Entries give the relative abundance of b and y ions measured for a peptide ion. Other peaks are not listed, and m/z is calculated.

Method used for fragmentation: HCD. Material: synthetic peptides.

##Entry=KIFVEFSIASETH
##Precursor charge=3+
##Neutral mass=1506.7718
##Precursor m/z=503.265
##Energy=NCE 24
Product m/z,Relative,annotation
964.550,10,b8+
891.421,2,y8+
851.466,40,b7+
764.434,18,b6+
744.352,10,y7+
690.346,3,y12++
657.320,16,y6+
617.366,21,b5+
544.236,100,y5+
518.297,2,b9++
488.323,4,b4+
473.199,53,y4+
446.214,2,y8++
426.237,12,b7++
386.167,7,y3+
382.721,2,b6++
372.680,4,y7++
329.164,9,y6++
272.622,9,y5++
257.124,11,y2+
242.186,3,b2+
237.103,1,y4++
156.077,32,y1+
END

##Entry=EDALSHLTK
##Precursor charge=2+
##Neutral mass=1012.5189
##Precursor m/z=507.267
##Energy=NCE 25
Product m/z,Relative,annotation
884.484,10,y8+
867.421,12,b8+
769.457,46,y7+
766.373,9,b7+
698.420,37,y6+
653.289,4,b6+
585.336,100,y5+
516.230,2,b5+
442.745,18,y8++
429.198,3,b4+
385.232,36,y7++
361.245,13,y3+
349.713,12,y6++
316.114,26,b3+
293.171,3,y5++
248.160,26,y2+
245.077,26,b2+
147.113,20,y1+
END

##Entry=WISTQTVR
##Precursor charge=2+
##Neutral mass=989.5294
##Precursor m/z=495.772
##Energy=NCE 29
Product m/z,Relative,annotation
804.457,22,y7+
691.373,100,y6+
604.341,10,y5+
503.294,4,y4+
387.203,1,b3+
375.235,2,y3+
300.171,7,b2+
274.187,2,y2+
175.119,4,y1+
END

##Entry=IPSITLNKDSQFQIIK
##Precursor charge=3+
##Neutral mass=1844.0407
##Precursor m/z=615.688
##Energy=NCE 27
Product m/z,Relative,annotation
1220.663,3,y10+
978.525,11,y8+
866.486,100,y15++
863.499,10,y7+
817.959,97,y14++
793.433,7,b14++
776.466,2,y6+
774.443,29,y13++
739.435,3,b7+
736.891,10,b13++
717.901,52,y12++
667.377,15,y11++
648.408,5,y5+
610.835,10,y10++
553.814,2,y9++
512.308,5,b5+
491.782,2,b9++
411.260,3,b4+
373.281,3,y3+
298.176,9,b3+
260.197,7,y2+
211.144,16,b2+
187.144,3,y3++
147.113,11,y1+
END